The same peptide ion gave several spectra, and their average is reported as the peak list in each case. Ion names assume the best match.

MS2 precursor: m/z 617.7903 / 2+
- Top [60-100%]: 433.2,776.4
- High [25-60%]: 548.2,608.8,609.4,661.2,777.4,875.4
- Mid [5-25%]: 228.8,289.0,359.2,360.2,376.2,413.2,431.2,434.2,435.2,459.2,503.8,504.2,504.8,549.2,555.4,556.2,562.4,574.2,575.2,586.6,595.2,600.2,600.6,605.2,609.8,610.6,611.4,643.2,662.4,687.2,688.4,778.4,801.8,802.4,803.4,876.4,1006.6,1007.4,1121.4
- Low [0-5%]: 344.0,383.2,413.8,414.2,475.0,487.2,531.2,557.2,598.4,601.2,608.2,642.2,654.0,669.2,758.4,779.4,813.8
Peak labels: y2+ 289.0; y3+ 376.2; y4+ 433.2; y5+ 548.2; y6+ 661.2; y7+ 776.4; y8+ 875.4; y9+ 1006.6; y9++ 503.8; y10+ 1121.4; b3+ 360.2; b4+ 459.2; b5+ 574.2; b6+ 687.2; b7+ 802.4; y3-NH3+ 359.2; y5-NH3+ 531.2; y6-H2O+ 643.2; y7-H2O+ 758.4; b6-H2O+ 669.2; a4+ 431.2; p-H2O++ 608.8; y4+ iso1 434.2; y5+ iso1 549.2; y7+ iso1 777.4; b7+ iso1 803.4; y8+ iso1 876.4; y9+ iso1 1007.4
Hits:
1. IDMVDLDGSNR: secure, 99%
Elemental formula: C49H83N15O20S
Monoisotopic mass: 1233.5660 Da
Bonds covered: 9 of 10

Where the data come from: Source organism: Danio rerio. The fragments were produced by CID. Fragments were measured at unit resolution, so match them within 0.5 m/z.